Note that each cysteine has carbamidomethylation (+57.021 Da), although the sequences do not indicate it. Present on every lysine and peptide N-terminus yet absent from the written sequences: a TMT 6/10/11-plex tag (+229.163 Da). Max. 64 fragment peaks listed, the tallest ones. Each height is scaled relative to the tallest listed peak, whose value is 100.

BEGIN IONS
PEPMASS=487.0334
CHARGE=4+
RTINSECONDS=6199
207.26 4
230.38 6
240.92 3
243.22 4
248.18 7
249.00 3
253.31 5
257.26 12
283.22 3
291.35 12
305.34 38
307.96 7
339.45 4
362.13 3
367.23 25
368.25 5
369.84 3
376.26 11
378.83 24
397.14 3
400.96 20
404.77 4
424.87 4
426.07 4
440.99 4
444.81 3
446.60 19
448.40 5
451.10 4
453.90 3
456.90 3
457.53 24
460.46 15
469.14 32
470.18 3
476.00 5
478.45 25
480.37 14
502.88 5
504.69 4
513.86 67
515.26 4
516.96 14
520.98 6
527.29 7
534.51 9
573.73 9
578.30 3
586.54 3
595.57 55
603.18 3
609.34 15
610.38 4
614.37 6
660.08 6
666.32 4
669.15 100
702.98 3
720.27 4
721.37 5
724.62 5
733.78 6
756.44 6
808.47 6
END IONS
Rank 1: HLEFYLLWTHK
Est. probability: 99%
Runners-up: none found
PTMs: only the fixed ones
Formula: C90[13C]8H143N19[15N]2O20
Monoisotopic mass: 1944.1027 Da
Intensity explained: 66%
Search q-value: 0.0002
Source protein: Periodic tryptophan protein 2 homolog (PWP2, Q15269)
Location: 815-825
Taxon: Homo sapiens
Measured neutral mass: 1944.104 Da
Stretches of unproven order: none
Fragment ions:
y2++	257.26
b3++ or y5+++	305.34
b1+	367.23
b1+ isotope	368.25
y1+	376.26
b4++	378.83
y4++	400.96
y8+++	446.60
y5++	457.53
b5++	460.46
b2+	480.37
y6++	513.86
b6++	516.96
b7++	573.73
y7++	595.57
b3+	609.34
b3+ isotope	610.38
y3+	614.37
y8++	669.15
b4+	756.44

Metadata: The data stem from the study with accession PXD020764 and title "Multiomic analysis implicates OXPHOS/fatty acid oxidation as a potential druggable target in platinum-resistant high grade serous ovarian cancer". The sample was obtained from Homo sapiens. Paired high grade serous ovarian cancer cell lines taken from three patients before and after acquiring platinum resistance were treated with carboplatin (8 and 24 hours) or vehicle, in biological triplicate, and profiled by multiomics to find pathways linked to resistance. These runs are the acetylome of the cell lines, multiplexed as six TMT-10plex groups, each with a pooled bridge channel. Experimental condition: material: cells; health: high grade serous ovarian cancer; extract: acetyl-lysine peptide enrichment (acetylome); multiplexed conditions: cell line pairs (platinum-sensitive and resistant), carboplatin 8 h, 24 h or vehicle, plus bridge channel. The protease here was trypsin. Fragmentation by CID; spectra measured on Orbitrap Fusion. Low-resolution MS/MS; allow 0.5 m/z on fragment masses.